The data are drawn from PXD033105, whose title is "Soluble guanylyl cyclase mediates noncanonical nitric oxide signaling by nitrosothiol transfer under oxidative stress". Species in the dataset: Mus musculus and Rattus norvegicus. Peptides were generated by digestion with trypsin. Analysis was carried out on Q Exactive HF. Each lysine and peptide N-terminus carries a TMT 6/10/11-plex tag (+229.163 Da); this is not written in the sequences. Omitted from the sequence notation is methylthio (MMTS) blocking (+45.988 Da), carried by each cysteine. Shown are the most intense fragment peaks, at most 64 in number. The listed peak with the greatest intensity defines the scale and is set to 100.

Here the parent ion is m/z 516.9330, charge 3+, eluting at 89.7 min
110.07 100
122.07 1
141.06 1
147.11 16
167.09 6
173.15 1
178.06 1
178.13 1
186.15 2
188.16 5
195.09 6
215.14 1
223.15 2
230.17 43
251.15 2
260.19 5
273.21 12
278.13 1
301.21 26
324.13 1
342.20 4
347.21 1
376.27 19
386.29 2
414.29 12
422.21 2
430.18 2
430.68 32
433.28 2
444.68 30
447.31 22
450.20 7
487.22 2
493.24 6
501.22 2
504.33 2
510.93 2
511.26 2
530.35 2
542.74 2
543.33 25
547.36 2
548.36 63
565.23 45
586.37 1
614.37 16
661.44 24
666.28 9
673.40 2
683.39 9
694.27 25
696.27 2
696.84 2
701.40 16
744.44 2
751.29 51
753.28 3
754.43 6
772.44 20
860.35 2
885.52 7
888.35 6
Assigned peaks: y1 = 376.27; y2 = 447.31; y3 = 548.36; y4 = 661.44; b1 = 301.21; b2 = 450.20; b3 = 565.23; b4 = 694.27; b5 = 751.29; b6 = 888.35; b6^2+ = 444.68; b7^2+ = 501.22; y3-H2O = 530.35; b8-H2O^2+ = 542.74; a1 = 273.21; a2 = 422.21; a4 = 666.28; a6 = 860.35; precursor-H2O^3+ = 510.93; int GH-CO = 167.09; int GH = 195.09; int IT = 215.14; int HI-CO = 223.15; int HI = 251.15; int EGH = 324.13; imm. H = 110.07; cleaved tag = 230.17; precursor-H2O^3+ isotope = 511.26
Best match: ACDEGHITAK
Confidence in the match: confident
Theoretical neutral mass: 1547.7842 Da | Error: -4.5 ppm | Explained intensity: 70% | Cleavages seen: 9 of 9 | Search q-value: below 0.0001 | From protein: Isovaleryl-CoA dehydrogenase, mitochondrial (Ivd, P12007) | Organism: Rattus norvegicus | Residues whose order the peaks leave open: none